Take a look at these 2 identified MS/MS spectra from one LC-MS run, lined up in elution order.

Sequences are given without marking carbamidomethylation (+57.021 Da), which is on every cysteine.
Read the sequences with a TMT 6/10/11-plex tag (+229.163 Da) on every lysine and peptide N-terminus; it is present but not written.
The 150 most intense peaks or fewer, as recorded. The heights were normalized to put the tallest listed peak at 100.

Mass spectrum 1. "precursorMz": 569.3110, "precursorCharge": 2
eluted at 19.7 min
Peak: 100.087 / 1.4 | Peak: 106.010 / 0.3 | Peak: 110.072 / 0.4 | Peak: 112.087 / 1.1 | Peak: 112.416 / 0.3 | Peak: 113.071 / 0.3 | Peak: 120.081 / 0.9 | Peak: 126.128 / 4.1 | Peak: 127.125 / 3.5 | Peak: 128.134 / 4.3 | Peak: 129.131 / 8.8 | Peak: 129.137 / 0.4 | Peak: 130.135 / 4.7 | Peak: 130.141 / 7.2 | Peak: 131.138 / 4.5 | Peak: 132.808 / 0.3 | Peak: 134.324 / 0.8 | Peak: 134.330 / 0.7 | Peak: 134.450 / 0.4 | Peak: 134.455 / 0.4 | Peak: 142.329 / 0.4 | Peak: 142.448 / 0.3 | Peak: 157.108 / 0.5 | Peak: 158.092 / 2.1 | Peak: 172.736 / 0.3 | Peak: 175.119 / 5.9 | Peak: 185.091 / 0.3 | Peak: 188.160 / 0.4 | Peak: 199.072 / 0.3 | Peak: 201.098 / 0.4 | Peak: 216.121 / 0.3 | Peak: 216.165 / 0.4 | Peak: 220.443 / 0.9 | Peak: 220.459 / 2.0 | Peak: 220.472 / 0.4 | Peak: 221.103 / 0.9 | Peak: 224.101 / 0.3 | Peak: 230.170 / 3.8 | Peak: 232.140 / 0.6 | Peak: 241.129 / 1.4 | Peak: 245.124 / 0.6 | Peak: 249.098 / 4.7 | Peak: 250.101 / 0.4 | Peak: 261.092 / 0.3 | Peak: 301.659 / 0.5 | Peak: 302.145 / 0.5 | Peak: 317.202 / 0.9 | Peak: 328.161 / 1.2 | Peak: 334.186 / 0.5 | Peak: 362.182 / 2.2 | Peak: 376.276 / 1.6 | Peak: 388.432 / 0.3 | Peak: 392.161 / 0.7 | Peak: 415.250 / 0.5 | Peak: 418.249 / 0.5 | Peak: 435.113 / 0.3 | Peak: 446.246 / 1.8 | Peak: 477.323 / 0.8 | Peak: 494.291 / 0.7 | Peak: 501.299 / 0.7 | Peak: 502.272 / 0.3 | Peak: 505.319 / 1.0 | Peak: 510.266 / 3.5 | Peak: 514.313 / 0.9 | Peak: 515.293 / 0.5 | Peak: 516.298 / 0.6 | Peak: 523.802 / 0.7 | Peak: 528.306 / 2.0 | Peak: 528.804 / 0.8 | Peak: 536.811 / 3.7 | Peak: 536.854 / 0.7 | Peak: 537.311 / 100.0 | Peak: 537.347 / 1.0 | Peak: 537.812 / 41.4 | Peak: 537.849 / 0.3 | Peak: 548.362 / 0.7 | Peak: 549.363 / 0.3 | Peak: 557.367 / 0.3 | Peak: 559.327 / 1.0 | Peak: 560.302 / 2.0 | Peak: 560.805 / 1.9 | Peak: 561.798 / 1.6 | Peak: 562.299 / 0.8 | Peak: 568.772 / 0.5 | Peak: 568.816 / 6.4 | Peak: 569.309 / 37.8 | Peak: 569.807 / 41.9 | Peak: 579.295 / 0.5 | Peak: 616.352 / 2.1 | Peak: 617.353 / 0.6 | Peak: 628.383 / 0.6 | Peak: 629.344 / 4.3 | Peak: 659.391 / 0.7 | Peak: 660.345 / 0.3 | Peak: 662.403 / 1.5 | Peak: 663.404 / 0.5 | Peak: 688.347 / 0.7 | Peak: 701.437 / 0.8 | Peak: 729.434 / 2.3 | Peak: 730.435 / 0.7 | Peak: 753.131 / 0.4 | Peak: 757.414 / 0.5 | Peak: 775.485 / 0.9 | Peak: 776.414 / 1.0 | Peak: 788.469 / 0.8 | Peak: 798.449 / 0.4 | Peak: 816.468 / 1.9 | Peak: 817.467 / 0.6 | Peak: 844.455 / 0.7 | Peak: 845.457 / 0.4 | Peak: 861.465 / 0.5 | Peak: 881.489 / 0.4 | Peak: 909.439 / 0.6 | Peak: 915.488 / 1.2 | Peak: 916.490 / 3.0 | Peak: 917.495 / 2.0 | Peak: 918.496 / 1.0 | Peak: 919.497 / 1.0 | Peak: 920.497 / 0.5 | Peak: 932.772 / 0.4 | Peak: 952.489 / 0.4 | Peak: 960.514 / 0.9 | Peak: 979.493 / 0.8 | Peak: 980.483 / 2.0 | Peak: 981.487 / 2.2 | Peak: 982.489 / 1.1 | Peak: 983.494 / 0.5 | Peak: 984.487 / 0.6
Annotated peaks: 175.119 y(1)+ +R, 579.295 y(5)+, 317.202 b(1)+ +S, 446.246 b(2)+ +E, 559.327 b(3)+ +L, 616.352 b(4)+ +G, 729.434 b(5)+ +L, 816.468 b(6)+ +S, 157.108 y(1)-H2O+, 158.092 y(1)-NH3+, 392.161 y(3)-NH3+, 515.293 y(5)-CH4SO+, 798.449 b(6)-H2O+, 418.249 a(2)+, 701.437 a(5)+, 788.469 a(6)+, 537.311 p-CH4SO++, 560.302 p-H2O++, 569.309 p++, 112.087 imm. R-NH3, 230.170 intact tag, 126.128 reporter ion, 127.125 reporter ion, 128.134 reporter ion, 129.131 reporter ion, 129.137 reporter ion, 130.135 reporter ion, 130.141 reporter ion, 131.138 reporter ion, 537.812 p-CH4SO++ isotope, 560.805 p-H2O++ isotope, 569.807 p++ isotope, 617.353 b(4)+ isotope, 730.435 b(5)+ isotope, 817.467 b(6)+ isotope
Leading candidate: SELGLSM[Oxidation]R
Chance of being right: 90%
Runners-up: none
Modifications: oxidation on M7 | Molecular formula: C44[13C]4H85N12[15N]O16S | Precursor error: +1.1 ppm | Explained intensity: 77% | Neutral mass: 1136.607 Da

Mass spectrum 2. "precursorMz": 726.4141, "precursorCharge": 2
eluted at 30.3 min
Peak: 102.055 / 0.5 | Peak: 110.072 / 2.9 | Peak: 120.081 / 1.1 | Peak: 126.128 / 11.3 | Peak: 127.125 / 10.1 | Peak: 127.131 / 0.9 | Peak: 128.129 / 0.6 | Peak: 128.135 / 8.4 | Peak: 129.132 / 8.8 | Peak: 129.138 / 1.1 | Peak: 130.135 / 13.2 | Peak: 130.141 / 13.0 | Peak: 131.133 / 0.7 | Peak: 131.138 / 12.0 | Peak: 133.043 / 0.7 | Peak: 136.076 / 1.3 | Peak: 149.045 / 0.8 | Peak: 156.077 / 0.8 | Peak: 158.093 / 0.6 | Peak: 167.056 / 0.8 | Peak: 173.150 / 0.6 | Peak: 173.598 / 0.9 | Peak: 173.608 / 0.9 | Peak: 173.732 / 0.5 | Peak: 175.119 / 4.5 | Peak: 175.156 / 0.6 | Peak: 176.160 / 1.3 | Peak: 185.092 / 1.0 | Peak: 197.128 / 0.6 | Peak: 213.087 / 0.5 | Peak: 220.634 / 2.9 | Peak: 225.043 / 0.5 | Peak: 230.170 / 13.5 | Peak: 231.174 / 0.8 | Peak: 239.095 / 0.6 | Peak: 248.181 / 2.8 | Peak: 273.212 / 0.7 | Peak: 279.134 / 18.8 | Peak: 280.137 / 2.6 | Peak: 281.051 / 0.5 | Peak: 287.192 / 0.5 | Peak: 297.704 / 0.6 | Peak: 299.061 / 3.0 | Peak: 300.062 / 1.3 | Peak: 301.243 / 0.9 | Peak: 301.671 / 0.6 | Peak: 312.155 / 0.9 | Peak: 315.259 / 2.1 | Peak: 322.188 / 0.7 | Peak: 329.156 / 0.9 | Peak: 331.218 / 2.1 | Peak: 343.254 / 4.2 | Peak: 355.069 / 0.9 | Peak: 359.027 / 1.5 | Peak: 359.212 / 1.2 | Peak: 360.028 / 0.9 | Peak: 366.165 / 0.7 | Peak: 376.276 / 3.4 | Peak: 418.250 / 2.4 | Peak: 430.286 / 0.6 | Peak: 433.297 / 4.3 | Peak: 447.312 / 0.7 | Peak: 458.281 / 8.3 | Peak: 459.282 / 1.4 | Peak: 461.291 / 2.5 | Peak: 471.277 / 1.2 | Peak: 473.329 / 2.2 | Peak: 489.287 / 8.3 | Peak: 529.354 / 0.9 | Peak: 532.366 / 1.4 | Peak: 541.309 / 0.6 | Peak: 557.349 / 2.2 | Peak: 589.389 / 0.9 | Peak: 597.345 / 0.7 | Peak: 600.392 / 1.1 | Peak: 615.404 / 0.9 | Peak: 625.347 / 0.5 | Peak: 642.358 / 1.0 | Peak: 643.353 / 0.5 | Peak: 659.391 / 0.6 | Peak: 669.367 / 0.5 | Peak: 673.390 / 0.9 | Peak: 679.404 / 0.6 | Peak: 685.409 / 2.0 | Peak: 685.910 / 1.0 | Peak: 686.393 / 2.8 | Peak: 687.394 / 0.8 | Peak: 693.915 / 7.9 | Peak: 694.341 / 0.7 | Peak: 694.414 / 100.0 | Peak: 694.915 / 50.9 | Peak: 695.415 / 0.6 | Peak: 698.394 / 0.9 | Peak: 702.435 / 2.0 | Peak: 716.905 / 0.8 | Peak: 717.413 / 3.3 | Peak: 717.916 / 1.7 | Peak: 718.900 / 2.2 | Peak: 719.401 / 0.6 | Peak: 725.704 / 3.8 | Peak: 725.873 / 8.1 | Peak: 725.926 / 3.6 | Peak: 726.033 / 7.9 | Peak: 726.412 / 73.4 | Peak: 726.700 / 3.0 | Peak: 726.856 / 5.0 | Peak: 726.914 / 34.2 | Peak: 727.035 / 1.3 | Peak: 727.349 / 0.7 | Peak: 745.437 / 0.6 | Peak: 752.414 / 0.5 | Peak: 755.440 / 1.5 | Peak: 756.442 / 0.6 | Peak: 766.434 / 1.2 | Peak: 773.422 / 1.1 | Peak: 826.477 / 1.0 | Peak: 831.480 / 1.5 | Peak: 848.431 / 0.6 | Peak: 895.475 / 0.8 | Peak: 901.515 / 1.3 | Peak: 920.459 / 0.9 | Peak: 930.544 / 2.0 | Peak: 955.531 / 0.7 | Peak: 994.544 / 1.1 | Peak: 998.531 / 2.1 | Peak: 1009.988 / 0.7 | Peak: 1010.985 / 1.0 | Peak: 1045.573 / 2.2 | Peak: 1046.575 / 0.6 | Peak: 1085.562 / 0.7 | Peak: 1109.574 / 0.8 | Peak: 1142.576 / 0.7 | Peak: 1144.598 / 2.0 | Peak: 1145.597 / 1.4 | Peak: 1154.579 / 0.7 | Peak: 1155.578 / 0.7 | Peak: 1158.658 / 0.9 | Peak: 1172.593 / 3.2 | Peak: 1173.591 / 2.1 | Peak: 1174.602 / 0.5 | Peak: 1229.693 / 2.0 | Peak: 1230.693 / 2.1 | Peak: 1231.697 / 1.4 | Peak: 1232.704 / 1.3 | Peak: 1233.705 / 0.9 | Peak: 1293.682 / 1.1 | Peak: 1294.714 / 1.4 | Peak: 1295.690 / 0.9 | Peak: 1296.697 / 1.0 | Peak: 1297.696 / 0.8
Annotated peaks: 376.276 y(1)+ +K, 433.297 y(2)+ +G, 532.366 y(3)+ +V, 679.404 y(4)+ +M[Oxidation], 766.434 y(5)+ +S, 895.475 y(6)+ +E, 994.544 y(7)+ +V, 1109.574 y(8)+ +D, 343.254 b(1)+ +I, 458.281 b(2)+ +D, 557.349 b(3)+ +V, 686.393 b(4)+ +E, 773.422 b(5)+ +S, 920.459 b(6)+ +M[Oxidation], 615.404 y(4)-CH4SO+, 702.435 y(5)-CH4SO+, 831.480 y(6)-CH4SO+, 930.544 y(7)-CH4SO+, 1045.573 y(8)-CH4SO+, 955.531 b(7)-CH4SO+, 315.259 a(1)+, 430.286 a(2)+, 529.354 a(3)+, 694.414 p-CH4SO++, 717.413 p-H2O++, 726.412 p++, 102.055 imm. E, 230.170 intact tag, 126.128 reporter ion, 127.125 reporter ion, 127.131 reporter ion, 128.129 reporter ion, 128.135 reporter ion, 129.132 reporter ion, 129.138 reporter ion, 130.135 reporter ion, 130.141 reporter ion, 131.133 reporter ion, 131.138 reporter ion, 231.174 intact tag isotope, 459.282 b(2)+ isotope, 687.394 b(4)+ isotope, 694.915 p-CH4SO++ isotope, 695.415 p-CH4SO++ 2nd isotope, 717.916 p-H2O++ isotope, 726.914 p++ isotope, 1046.575 y(8)-CH4SO+ isotope
Leading candidate: IDVESM[Oxidation]VGK
Chance of being right: 90%
Runners-up: none
Modifications: oxidation on M6 | Molecular formula: C57[13C]8H112N12[15N]2O20S | Precursor error: +2.0 ppm | Explained intensity: 70% | Neutral mass: 1450.814 Da

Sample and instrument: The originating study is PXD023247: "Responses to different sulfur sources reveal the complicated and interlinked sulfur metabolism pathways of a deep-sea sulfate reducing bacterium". The sample was taken from Oceanidesulfovibrio marinus. The sample: run type: fraction series; strain: CS1; material: cells. The enzyme used for digestion was trypsin. Instrument: Q Exactive Plus (fragmentation by HCD).